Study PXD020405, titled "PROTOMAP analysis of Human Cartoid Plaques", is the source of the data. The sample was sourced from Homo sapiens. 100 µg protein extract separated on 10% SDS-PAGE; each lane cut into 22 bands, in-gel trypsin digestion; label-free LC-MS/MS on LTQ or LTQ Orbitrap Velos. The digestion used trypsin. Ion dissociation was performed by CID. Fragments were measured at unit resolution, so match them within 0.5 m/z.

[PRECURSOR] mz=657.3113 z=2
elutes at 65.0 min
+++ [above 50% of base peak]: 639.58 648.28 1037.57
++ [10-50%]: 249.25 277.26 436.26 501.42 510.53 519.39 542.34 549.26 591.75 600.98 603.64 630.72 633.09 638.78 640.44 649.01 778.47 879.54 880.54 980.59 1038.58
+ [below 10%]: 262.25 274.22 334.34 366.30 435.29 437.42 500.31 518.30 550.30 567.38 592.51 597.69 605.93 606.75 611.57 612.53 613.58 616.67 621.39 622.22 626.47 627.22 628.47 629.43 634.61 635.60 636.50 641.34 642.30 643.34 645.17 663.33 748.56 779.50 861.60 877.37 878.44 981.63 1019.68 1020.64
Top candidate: IYGTTDNLC[Propionamide]SR (fair)
Neutral mass: 1312.608 Da
Marked peaks:
* 262.25 = y(2)
* 436.26 = y(3)
* 549.26 = y(4)
* 663.33 = y(5)
* 778.47 = y(6)
* 879.54 = y(7)
* 980.59 = y(8)
* 1037.57 = y(9)
* 600.98 = y(10) 2+
* 277.26 = b(2)
* 334.34 = b(3)
* 435.29 = b(4)
* 510.53 = y(9)-H2O 2+
* 518.30 = b(5)-H2O
* 249.25 = a(2)
* 519.39 = y(9) 2+ or b(5)-NH3
* 648.28 = p-H2O 2+
* 437.42 = y(3) isotope
* 550.30 = y(4) isotope
* 779.50 = y(6) isotope
* 880.54 = y(7) isotope
* 981.63 = y(8) isotope
* 1038.58 = y(9) isotope